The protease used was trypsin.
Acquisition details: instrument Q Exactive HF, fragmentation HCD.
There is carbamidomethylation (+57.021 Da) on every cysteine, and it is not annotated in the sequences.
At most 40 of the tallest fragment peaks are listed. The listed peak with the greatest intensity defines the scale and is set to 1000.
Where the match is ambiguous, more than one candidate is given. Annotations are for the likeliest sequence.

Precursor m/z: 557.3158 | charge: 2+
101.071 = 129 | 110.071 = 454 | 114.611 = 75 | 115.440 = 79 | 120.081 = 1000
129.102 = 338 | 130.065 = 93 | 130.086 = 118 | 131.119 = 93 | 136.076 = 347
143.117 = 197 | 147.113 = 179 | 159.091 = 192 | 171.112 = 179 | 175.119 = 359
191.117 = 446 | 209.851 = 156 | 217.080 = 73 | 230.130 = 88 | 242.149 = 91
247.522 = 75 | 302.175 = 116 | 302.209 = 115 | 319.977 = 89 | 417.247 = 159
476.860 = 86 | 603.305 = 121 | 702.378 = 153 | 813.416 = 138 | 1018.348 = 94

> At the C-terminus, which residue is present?
R, that is, arginine.

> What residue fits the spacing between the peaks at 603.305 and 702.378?
The gap amounts to 99.073; the matching residue is valine (V) at residue mass 99.068.

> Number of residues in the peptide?
10 residues long.

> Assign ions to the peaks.
y_1+ +R (175.119) | y_3+ +LE (417.247) | y_5+ +AD (603.305) | y_6+ +V (702.378) | b_2+ +AV (171.112) | y_7-NH3+ (813.416) | a_2+ (143.117) | imm(Q) (101.071)

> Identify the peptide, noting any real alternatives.
AVLQVADLER
Posterior probability: 99%

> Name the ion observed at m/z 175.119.
At m/z 175.119: y_1+, corresponding to the last residue (R), charge 1+.

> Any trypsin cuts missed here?
None were missed.

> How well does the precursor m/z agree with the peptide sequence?
theoretical_mz=557.3168; error=-1.7 ppm.

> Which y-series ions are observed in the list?
y1, y3, y5 and y6.